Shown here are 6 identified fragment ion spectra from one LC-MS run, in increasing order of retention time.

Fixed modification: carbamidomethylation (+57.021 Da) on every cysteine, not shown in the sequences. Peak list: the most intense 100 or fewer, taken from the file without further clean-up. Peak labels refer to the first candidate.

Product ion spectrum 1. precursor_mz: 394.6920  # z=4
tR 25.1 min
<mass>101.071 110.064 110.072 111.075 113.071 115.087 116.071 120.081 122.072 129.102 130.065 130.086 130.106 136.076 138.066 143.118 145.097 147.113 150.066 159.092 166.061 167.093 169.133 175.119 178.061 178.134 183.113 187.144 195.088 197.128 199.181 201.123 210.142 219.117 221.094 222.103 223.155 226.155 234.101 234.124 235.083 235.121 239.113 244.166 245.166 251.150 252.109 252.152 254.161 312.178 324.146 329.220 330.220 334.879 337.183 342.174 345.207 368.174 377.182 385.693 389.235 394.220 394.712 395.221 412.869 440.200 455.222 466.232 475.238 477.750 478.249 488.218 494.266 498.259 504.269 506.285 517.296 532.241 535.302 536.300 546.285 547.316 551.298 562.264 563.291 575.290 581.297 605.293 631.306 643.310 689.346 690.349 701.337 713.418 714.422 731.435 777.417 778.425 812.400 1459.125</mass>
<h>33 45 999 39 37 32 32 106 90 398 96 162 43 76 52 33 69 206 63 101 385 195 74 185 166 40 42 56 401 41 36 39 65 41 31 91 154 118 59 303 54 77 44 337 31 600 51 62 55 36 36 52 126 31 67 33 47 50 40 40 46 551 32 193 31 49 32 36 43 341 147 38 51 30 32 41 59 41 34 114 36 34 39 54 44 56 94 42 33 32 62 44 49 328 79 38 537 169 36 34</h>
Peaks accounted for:
  110.072 Imm-H
  111.075 Imm-H isotope
  129.102 y_1-H2O
  130.086 y_1-NH3
  130.106 y_1-H2O isotope
  147.113 y_1
  159.092 Imm-W
  167.093 a_2
  195.088 b_2
  226.155 y_2-H2O
  244.166 y_2
  245.166 y_2 isotope
  466.232 y_8-H2O++
  475.238 y_8++
  563.291 b_6-CH4SO
  605.293 y_10++
  812.400 y_7
Proposed peptides:
1. GHTAM(ox)LHTGSWHPK	0.99
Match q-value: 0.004

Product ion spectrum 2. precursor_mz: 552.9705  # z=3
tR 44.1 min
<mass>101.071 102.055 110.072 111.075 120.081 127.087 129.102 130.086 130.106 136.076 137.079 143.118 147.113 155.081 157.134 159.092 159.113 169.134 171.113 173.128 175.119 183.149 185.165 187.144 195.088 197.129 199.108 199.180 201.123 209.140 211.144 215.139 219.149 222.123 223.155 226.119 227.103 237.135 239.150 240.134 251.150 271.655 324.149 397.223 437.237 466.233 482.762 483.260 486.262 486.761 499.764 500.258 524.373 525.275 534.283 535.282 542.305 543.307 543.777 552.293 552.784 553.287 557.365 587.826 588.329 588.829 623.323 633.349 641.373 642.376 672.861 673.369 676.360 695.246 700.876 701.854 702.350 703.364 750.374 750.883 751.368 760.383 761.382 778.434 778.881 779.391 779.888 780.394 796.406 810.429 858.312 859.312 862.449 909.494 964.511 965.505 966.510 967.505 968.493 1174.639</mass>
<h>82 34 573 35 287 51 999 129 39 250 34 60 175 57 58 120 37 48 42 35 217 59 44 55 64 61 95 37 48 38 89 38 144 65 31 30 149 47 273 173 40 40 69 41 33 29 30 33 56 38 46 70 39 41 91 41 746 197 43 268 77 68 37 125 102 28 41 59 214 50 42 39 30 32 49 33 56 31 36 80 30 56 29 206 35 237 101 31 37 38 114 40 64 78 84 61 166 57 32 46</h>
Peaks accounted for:
  101.071 a_1
  102.055 Imm-E
  110.072 Imm-H
  111.075 Imm-H isotope
  120.081 b_2-H2O++
  159.092 Imm-W
  169.134 internal-VP-CO
  175.119 y_1
  183.149 internal-PL-CO
  197.129 internal-VP
  199.108 internal-PE-CO
  209.140 internal-HV-CO
  211.144 internal-PL
  227.103 internal-PE
  237.135 internal-HV
  239.150 b_2-H2O
  240.134 b_2-NH3
  271.655 y_5++
  397.223 internal-PLW
  437.237 internal-PEPL
  466.233 b_4-NH3
  482.762 y_8++
  483.260 b_4
  499.764 b_8-H2O++
  500.258 b_8-NH3++
  525.275 y_5-NH3
  534.283 internal-PLWH
  535.282 internal-PLWH isotope
  542.305 y_5
  543.307 y_5 isotope
  587.826 y_10++
  588.329 y_10++ isotope
  588.829 y_10++ 2nd isotope
  623.323 internal-PEPLW
  633.349 b_11-H2O++
  641.373 y_6
  642.376 y_6 isotope
  676.360 b_6-NH3
  700.876 y_12++
  760.383 internal-PEPLWH
  761.382 internal-PEPLWH isotope
  778.434 y_7
  862.449 b_7-NH3
  964.511 y_8
  1174.639 y_10
Proposed peptides:
1. QKPEPLWHVPAQAR	0.99
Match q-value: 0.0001

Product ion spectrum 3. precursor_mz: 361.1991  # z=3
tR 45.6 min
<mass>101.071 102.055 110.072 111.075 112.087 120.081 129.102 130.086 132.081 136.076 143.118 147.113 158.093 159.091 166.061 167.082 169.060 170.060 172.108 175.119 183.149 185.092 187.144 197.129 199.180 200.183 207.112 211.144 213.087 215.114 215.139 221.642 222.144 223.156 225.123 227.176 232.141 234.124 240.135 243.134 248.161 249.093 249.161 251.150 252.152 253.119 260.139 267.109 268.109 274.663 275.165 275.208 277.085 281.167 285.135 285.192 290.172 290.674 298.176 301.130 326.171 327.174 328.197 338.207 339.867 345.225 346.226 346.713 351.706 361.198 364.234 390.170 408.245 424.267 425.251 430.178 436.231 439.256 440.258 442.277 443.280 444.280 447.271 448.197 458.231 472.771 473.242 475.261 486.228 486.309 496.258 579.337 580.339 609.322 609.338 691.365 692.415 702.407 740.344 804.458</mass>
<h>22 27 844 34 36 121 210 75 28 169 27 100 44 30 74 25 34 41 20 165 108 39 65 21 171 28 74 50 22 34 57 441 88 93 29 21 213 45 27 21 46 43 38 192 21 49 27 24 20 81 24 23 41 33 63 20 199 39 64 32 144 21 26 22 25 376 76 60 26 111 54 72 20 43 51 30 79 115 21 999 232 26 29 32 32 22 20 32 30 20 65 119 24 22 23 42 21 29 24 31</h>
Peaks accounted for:
  102.055 Imm-E
  110.072 Imm-H
  111.075 Imm-H isotope
  112.087 Imm-R-NH3
  158.093 y_1-NH3
  175.119 y_1
  183.149 internal-PL-CO
  199.180 internal-LL-CO
  200.183 internal-LL-CO isotope
  211.144 internal-PL
  213.087 b_2-CH4SO
  215.114 y_2-NH3
  215.139 internal-EL-CO
  221.642 y_4++
  222.144 y_4++ isotope
  223.156 internal-LH-CO
  225.123 internal-EL-H2O
  227.176 internal-LL
  232.141 y_2
  243.134 internal-EL
  249.093 a_2
  251.150 internal-LH
  252.152 internal-LH isotope
  277.085 b_2
  290.172 y_5++
  290.674 y_5++ isotope
  326.171 b_3-CH4SO
  327.174 b_3-CH4SO isotope
  328.197 y_3-NH3
  339.867 precursor-CH4SO+++
  345.225 y_3
  346.226 y_3 isotope
  346.713 y_6++
  361.198 precursor+++
  364.234 internal-LLH
  390.170 b_3
  424.267 y_4-H2O
  425.251 y_4-NH3
  439.256 b_4-CH4SO
  440.258 b_4-CH4SO isotope
  442.277 y_4
  443.280 y_4 isotope
  444.280 y_4 2nd isotope
  579.337 y_5
  580.339 y_5 isotope
  692.415 y_6
Proposed peptides:
1. M(ox)ELLHPLGR	0.99
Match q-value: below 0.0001

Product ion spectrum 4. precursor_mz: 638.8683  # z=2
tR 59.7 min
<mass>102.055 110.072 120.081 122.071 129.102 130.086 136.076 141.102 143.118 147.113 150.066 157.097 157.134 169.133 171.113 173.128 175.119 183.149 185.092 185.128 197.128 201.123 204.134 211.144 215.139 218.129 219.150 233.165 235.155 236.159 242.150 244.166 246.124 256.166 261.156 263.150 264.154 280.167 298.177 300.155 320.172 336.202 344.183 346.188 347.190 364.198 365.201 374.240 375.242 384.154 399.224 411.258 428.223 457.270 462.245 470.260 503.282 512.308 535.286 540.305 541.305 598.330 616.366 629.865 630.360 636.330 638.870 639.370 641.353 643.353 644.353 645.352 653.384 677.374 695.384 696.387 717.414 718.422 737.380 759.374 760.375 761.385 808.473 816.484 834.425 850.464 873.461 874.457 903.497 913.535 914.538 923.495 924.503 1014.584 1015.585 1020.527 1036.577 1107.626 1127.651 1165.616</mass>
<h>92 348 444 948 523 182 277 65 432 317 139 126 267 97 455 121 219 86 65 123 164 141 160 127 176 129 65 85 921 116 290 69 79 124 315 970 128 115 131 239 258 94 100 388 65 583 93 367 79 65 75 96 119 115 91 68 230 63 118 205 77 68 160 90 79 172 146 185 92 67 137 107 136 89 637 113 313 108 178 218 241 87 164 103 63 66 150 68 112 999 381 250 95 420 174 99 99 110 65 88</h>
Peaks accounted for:
  102.055 Imm-E
  120.081 Imm-F
  175.119 y_1
  374.240 b_3
  375.242 b_3 isotope
  503.282 b_4
  616.366 y_5
  629.865 precursor-H2O++
  643.353 b_6-H2O
  717.414 y_6
  718.422 y_6 isotope
  903.497 y_8
Proposed peptides:
1. IIFEGTLLSQR	0.90
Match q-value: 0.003

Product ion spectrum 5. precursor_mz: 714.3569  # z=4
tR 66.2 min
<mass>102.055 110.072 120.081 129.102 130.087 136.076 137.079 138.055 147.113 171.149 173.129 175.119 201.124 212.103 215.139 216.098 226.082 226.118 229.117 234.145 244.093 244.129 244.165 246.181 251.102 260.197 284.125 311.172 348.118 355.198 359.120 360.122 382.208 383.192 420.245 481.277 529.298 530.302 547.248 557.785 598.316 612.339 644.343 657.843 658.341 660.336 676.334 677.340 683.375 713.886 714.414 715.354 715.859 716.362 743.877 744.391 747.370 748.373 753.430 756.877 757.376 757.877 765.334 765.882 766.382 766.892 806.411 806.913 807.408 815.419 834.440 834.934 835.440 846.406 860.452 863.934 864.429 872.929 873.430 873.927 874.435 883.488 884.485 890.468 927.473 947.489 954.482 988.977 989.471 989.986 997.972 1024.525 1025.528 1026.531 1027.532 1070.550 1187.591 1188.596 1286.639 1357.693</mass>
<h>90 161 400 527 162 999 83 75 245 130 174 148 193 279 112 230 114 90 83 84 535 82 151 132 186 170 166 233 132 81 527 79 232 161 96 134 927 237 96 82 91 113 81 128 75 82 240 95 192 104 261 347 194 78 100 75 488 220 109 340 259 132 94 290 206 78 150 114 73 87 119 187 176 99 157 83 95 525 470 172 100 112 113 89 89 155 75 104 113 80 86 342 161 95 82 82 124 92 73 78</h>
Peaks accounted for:
  102.055 Imm-E
  110.072 Imm-H
  120.081 Imm-F
  129.102 y_1-H2O
  130.087 y_1-NH3
  136.076 Imm-Y
  137.079 Imm-Y isotope
  147.113 y_1
  173.129 internal-VT-CO
  201.124 internal-VT
  216.098 internal-SQ
  229.117 internal-EV
  246.181 y_2
  251.102 internal-YS
  284.125 internal-PGE
  383.192 internal-PGEV
  529.298 y_5
  530.302 y_5 isotope
  557.785 b_10++
  598.316 b_11-H2O++
  612.339 y_6-CH4SO
  657.843 b_12++
  658.341 b_12++ isotope
  676.334 y_6
  677.340 y_6 isotope
  683.375 y_7-CH4SO
  747.370 y_7
  748.373 y_7 isotope
  756.877 b_14-H2O++
  757.376 b_14-H2O++ isotope
  757.877 b_14-H2O++ 2nd isotope
  765.882 b_14++
  766.382 b_14++ isotope
  806.411 b_15-H2O++
  806.913 b_15-H2O++ isotope
  807.408 b_15-H2O++ 2nd isotope
  815.419 b_15++
  860.452 y_8
  872.929 b_16++
  873.430 b_16++ isotope
  873.927 b_16++ 2nd isotope
  874.435 b_16++ 3rd isotope
  883.488 y_9-CH4SO
  884.485 y_9-CH4SO isotope
  890.468 b_8
  947.489 y_9
  988.977 b_18-H2O++
  989.471 b_18-H2O++ isotope
  997.972 b_18++
Proposed peptides:
1. KASQSQLFHSVTDTVDYSLAM(ox)PGEVK	0.99
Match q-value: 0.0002

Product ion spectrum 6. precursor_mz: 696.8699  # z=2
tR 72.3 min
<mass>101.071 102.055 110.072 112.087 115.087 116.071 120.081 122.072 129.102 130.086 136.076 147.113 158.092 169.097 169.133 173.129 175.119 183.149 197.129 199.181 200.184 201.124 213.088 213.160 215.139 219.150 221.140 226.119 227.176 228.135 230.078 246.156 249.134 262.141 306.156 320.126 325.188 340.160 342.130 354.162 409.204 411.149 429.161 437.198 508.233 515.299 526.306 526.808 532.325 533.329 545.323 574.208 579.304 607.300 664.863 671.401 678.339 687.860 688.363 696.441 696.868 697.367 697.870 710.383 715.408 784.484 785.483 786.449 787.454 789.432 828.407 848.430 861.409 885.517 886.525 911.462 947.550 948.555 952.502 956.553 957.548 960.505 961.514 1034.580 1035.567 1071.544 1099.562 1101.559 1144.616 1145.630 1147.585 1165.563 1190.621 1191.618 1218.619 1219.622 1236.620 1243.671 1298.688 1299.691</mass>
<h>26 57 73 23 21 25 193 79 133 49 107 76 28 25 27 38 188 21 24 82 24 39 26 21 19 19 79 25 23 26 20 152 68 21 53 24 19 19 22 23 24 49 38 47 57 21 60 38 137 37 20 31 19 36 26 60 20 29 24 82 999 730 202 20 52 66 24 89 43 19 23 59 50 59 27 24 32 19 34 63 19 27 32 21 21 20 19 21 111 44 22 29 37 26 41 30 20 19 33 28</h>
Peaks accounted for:
  101.071 Imm-Q
  102.055 Imm-E
  112.087 Imm-R-NH3
  120.081 Imm-F
  136.076 Imm-Y
  158.092 y_1-NH3
  175.119 y_1
  213.088 b_2
  342.130 b_3
  411.149 b_4-H2O
  429.161 b_4
  515.299 y_4-NH3
  526.306 y_8++
  526.808 y_8++ isotope
  532.325 y_4
  533.329 y_4 isotope
  671.401 y_5-NH3
  687.860 precursor-H2O++
  688.363 precursor-H2O++ isotope
  696.868 precursor++
  697.367 precursor++ isotope
  697.870 precursor++ 2nd isotope
  784.484 y_6-NH3
  785.483 y_6-NH3 isotope
  861.409 b_7
  947.550 y_7-NH3
  948.555 y_7-NH3 isotope
  1034.580 y_8-NH3
  1071.544 b_9
  1190.621 a_10
  1191.618 a_10 isotope
  1218.619 b_10
  1219.622 b_10 isotope
Proposed peptides:
1. (pyro)-QTESYLRPLFR	0.99
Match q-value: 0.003

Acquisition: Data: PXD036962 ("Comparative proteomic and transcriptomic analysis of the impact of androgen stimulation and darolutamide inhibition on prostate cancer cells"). Organism of origin: Homo sapiens. Recorded for this sample: strain: VCaP; material: prostate cancer cell line. Digestion was done with trypsin. Which instrument and fragmentation? Q Exactive Plus and HCD.